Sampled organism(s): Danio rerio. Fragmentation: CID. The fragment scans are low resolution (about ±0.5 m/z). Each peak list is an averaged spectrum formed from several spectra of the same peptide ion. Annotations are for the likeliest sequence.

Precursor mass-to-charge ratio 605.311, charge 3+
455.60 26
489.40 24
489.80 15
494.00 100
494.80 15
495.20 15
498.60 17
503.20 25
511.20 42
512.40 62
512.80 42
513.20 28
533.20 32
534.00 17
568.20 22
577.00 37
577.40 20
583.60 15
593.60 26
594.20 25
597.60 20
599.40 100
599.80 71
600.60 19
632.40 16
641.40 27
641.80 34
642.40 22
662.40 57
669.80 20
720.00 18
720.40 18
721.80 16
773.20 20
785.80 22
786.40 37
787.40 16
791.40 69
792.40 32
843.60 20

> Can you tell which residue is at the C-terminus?
K, that is, lysine.

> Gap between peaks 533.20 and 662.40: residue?
The peaks are 129.20 apart, matching glutamate (E) with residue mass 129.04.

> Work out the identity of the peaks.
503.20  y9²⁺ or b9-H2O²⁺
512.40  b9²⁺
533.20  y5
577.00  b10²⁺
599.40  precursor-H2O³⁺
641.80  b11²⁺
662.40  y6
669.80  b12²⁺
720.40  b13²⁺
791.40  y7
792.40  y7+i
843.60  y15²⁺

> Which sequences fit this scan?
{"KLMHLADTIEEGTMPK": "99%"}

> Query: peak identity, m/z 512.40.
The ion b9²⁺ accounts for m/z 512.40: the first 9 residues (KLMHLADTI), charge 2+.

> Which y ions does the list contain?
y5, y6, y7 and y15.

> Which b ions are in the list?
b9, b10, b11, b12 and b13.

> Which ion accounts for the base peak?
That peak, m/z 599.40, is precursor-H2O³⁺: the whole peptide after loss of water.